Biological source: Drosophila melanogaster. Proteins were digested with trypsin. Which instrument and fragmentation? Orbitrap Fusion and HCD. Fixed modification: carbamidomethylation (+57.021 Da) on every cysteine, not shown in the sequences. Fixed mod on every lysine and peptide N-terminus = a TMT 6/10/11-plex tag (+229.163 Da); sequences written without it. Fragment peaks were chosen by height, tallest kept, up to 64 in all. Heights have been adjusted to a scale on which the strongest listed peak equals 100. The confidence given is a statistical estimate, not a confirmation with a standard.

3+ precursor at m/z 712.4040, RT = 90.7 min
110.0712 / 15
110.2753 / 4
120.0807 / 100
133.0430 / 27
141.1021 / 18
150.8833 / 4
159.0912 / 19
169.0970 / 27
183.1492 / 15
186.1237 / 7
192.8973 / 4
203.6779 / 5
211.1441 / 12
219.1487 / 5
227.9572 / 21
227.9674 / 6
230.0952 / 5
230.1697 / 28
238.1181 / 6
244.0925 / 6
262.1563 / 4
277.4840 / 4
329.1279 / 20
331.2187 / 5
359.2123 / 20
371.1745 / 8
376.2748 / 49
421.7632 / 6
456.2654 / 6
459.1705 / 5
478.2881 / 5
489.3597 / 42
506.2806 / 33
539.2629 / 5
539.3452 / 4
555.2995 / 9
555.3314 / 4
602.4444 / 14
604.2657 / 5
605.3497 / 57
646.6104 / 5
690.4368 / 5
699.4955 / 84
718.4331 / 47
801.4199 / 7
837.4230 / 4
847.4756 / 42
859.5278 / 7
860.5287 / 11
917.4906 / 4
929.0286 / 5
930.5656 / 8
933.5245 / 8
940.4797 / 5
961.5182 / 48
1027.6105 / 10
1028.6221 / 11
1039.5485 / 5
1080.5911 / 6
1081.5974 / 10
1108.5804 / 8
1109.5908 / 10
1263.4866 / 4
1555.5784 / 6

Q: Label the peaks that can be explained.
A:
120.0807,immonium F
699.4955,y4
605.3497,b3
376.2748,y1
961.5182,b6
718.4331,b4
489.3597,y2
847.4756,b5
506.2806,b2
230.1697,whole tag
169.0970,PA internal
133.0430,immonium C(cam)
359.2123,b1
329.1279,PAC internal
141.1021,PA-CO internal
183.1492,PL-CO internal
602.4444,y3
211.1441,PL internal
1028.6221,y7 iso1
1027.6105,y7
1109.5908,b7 iso1
1108.5804,b7
371.1745,CPL internal
933.5245,a6
930.5656,y6
859.5278,y5
244.0925,EN internal
1080.5911,a7
690.4368,a4
478.2881,a2
539.2629,PACPL internal
331.2187,a1

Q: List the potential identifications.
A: EFVLENFPACPLLK, probability 99%

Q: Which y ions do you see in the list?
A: y1, y2, y3, y4, y5, y6 and y7.